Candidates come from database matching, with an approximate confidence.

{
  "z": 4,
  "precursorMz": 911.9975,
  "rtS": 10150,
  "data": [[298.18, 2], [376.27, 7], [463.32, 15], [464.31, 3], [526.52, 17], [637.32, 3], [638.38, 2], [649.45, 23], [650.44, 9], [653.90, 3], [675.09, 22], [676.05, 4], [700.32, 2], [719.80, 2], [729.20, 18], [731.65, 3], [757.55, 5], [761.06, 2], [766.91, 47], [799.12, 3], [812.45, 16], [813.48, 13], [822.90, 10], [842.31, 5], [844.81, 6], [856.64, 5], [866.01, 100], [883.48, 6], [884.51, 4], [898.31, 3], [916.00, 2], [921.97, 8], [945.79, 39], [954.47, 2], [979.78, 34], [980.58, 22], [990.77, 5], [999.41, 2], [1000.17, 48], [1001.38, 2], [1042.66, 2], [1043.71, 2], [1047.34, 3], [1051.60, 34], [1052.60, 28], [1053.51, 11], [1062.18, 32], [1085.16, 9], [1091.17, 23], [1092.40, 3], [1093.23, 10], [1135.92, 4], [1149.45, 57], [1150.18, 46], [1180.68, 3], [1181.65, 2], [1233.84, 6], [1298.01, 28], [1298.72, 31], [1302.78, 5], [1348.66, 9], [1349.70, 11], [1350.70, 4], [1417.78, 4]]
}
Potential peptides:
  [+229.1629]-VSGTVQQLPAVHHVFQPELPAEPAAYWSK[+229.1629] (very strong)
Chemical formula: C164[13C]8H260N40[15N]2O45 | Calculated monoisotopic mass: 3643.9557 Da | Bond coverage: 13 of 28 | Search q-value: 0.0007 | From protein: Huntingtin (HTT, P42858) | Taxon: Homo sapiens
Annotated peaks: 376.27 (y1); 463.32 (y2); 464.31 (y2 isotope); 526.52 (y7(2+)); 649.45 (y3); 650.44 (y3 isotope); 675.09 (y10(2+)); 731.65 (y11(2+)); 766.91 (b19(3+)); 812.45 (y4); 822.90 (b21(3+)); 842.31 (b14(2+)); 883.48 (y5); 884.51 (y5 isotope); 954.47 (y6); 979.78 (b16(2+)); 1042.66 (b8); 1051.60 (y7); 1052.60 (y7 isotope); 1149.45 (b19(2+)); 1180.68 (y8); 1181.65 (y8 isotope); 1298.01 (b22(2+)); 1348.66 (y10); 1349.70 (y22-H2O(2+))

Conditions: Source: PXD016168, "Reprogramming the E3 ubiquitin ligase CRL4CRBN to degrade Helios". Derived from Homo sapiens. Recorded for this sample: run type: fraction series; strain: Jurkat; material: cells; health: T-cell acute lymphoblastic leukemia cell line; time: 4 hours; tmt channels: vehicle (DMSO) x3, ALV1 1 µM, ALV2 1 µM; fraction: 6. Peptides were produced with trypsin as the protease. Which instrument and fragmentation? Orbitrap Fusion Lumos and CID. Low-resolution MS/MS; allow 0.5 m/z on fragment masses.